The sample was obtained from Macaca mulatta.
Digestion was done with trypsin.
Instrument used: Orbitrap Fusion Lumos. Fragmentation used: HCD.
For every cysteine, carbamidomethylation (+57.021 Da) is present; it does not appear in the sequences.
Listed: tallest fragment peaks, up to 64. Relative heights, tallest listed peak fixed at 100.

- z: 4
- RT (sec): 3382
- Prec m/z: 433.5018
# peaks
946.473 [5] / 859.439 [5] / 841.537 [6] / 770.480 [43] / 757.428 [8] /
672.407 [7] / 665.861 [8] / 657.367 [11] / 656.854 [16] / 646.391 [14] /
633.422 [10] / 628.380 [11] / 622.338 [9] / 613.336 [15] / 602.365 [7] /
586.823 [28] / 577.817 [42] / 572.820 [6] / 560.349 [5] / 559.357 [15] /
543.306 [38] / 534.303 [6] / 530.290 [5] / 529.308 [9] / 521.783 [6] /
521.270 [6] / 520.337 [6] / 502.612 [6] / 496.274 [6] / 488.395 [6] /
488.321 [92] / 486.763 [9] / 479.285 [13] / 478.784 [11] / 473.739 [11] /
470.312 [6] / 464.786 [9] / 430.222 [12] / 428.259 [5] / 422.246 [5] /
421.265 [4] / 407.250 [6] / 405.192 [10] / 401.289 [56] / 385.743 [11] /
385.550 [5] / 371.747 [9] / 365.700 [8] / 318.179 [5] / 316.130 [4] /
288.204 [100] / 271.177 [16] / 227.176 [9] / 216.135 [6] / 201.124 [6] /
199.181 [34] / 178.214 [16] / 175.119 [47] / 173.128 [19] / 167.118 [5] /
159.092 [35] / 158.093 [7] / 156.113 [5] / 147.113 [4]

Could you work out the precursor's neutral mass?
(m/z − 1.00728) × 4 = 1729.978 Da.

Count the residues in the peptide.
It contains 14 residues.

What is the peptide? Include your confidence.
IIHRIHWESASLLR (confidence 99%)

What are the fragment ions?
158.09 [y1-NH3] | 159.09 [imm(W)] | 173.13 [int. SL-CO] | 175.12 [y1] | 199.18 [a2] | 201.12 [int. SL] | 227.18 [b2] | 271.18 [y2-NH3] | 288.20 [y2] | 316.13 [int. WE] | 385.74 [b6 2+] | 401.29 [y3] | 407.25 [int. IHR] | 470.31 [y4-H2O] | 478.78 [b7 2+] | 479.29 [b7 2+ M+1] | 488.32 [y4] | 520.34 [b4] | 534.30 [b8-H2O 2+] | 543.31 [b8 2+] | 559.36 [y5] | 577.82 [b9-H2O 2+] | 586.82 [b9 2+] | 613.34 [b10-H2O 2+] | 622.34 [b10 2+] | 628.38 [y6-H2O] | 633.42 [b5] | 646.39 [y6] | 656.85 [b11-H2O 2+] | 665.86 [b11 2+] | 757.43 [y7-H2O] | 770.48 [b6]

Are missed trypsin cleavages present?
1, namely after R4.

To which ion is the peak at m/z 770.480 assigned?
What appears at m/z 770.480 is b6, namely the first 6 residues (IIHRIH), charge 1+.

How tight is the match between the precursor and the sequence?
+2.4 ppm, based on a calculated m/z of 433.5008.